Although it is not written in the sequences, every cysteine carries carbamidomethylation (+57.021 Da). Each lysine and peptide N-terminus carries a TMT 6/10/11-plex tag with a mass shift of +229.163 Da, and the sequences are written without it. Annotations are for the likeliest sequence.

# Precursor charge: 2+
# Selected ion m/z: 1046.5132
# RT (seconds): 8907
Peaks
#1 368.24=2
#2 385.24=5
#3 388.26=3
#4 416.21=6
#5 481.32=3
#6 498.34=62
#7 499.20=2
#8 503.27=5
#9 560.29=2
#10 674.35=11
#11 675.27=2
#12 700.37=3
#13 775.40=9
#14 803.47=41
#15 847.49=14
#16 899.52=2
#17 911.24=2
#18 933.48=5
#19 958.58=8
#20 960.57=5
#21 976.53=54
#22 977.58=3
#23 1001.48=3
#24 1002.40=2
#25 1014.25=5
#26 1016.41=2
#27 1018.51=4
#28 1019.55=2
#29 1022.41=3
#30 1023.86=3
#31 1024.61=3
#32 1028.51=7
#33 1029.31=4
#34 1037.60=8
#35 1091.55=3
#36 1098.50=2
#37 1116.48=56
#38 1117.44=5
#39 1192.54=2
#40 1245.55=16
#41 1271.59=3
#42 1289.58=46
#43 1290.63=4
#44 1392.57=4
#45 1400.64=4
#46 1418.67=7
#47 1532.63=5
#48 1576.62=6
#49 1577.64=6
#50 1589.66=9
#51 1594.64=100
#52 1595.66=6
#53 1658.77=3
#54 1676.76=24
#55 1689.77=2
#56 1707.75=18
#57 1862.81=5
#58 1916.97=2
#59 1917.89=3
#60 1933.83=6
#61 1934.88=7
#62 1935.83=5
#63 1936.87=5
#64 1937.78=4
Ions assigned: y3-NH3 (368.24) | y3 (385.24) | a1 (388.26) | b1 (416.21) | y4-NH3 (481.32) | y4 (498.34) | y4 iso1 (499.20) | b2 (503.27) | b3 (560.29) | b4 (674.35) | b4 iso1 (675.27) | y6 (700.37) | a5 (775.40) | b5 (803.47) | y7 (847.49) | y8-H2O (958.58) | y8 (976.53) | y8 iso1 (977.58) | b7 (1001.48) | b7 iso1 (1002.40) | p-H2O++ (1037.60) | y9 (1091.55) | b8-H2O (1098.50) | b8 (1116.48) | b8 iso1 (1117.44) | y10 (1192.54) | b9 (1245.55) | y11-H2O (1271.59) | y11 (1289.58) | y11 iso1 (1290.63) | b10 (1392.57) | y12-H2O (1400.64) | y12 (1418.67) | y13 (1532.63) | b12-H2O (1576.62) | y14 (1589.66) | b12 (1594.64) | b12 iso1 (1595.66) | y15-H2O (1658.77) | y15 (1676.76) | b13-H2O (1689.77) | b13 (1707.75) | b15 (1917.89)
Match: WSGNEPTDEFSDLPLR
Estimated confidence: 99%
Modifications: only the fixed ones
Elemental formula: C90[13C]4H139N22[15N]O31
Calculated monoisotopic mass: 2091.0112 Da
Precursor mass error: +0.3 ppm
Matched intensity: 87%
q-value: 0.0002
Organism: Homo sapiens

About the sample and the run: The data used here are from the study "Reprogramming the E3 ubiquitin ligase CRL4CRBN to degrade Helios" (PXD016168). Origin (species): Homo sapiens. Proteolysis was carried out with trypsin. MS instrument: Orbitrap Fusion Lumos | fragmentation: CID. Fragments were measured at unit resolution, so match them within 0.5 m/z.